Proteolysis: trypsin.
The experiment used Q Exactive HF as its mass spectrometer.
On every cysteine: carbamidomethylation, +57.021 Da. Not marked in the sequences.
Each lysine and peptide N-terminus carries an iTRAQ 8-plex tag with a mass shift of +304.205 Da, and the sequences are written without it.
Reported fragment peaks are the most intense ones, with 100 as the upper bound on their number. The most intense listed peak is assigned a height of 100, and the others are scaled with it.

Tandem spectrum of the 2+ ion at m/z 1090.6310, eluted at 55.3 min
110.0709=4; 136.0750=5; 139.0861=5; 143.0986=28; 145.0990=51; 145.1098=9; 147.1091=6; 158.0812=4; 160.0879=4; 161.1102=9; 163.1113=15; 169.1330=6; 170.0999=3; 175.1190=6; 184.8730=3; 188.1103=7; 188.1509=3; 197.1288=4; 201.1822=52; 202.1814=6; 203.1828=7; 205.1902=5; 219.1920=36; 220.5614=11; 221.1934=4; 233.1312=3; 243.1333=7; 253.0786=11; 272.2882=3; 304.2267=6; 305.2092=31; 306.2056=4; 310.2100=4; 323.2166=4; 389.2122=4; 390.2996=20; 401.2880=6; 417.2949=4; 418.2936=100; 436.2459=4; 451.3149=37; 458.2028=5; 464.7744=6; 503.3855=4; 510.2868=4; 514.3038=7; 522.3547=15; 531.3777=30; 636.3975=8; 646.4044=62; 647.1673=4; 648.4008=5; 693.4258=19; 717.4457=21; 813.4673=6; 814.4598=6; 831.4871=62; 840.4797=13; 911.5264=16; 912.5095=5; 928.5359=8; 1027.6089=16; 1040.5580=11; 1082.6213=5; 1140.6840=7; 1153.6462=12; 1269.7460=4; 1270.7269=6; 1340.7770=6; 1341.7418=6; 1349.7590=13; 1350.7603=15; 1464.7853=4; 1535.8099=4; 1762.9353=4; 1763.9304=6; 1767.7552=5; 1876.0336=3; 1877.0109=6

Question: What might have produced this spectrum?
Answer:
* ILDANPVLEAFGNAK (99%)

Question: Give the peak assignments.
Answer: 169.13 (PV-CO internal); 197.13 (PV internal); 243.13 (LE internal); 305.21 (tag ion); 310.21 (PVL internal); 390.30 (a1); 418.29 (b1); 451.31 (y1); 503.39 (a2); 510.29 (PVLEA internal); 522.35 (y2); 531.38 (b2); 636.40 (y3); 646.40 (b3); 693.43 (y4); 717.45 (b4); 813.47 (b5-H2O); 814.46 (b5-NH3); 831.49 (b5); 840.48 (y5); 911.53 (y6); 928.54 (b6); 1027.61 (b7); 1040.56 (y7); 1140.68 (b8); 1153.65 (y8); 1269.75 (b9); 1340.78 (b10); 1349.76 (y10); 1350.76 (y10 isotope); 1762.94 (y14); 1763.93 (y14 isotope)

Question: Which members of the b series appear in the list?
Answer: b1, b2, b3, b4, b5, b6, b7, b8, b9 and b10.

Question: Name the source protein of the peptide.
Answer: Myosin heavy chain 95F (C7M84_004924, A0A3R7N3Q3), residues 183 to 197.

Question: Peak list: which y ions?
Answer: y1, y2, y3, y4, y5, y6, y7, y8, y10 and y14.

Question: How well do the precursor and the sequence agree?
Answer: Theoretical m/z 1090.6304; mass error +0.6 ppm.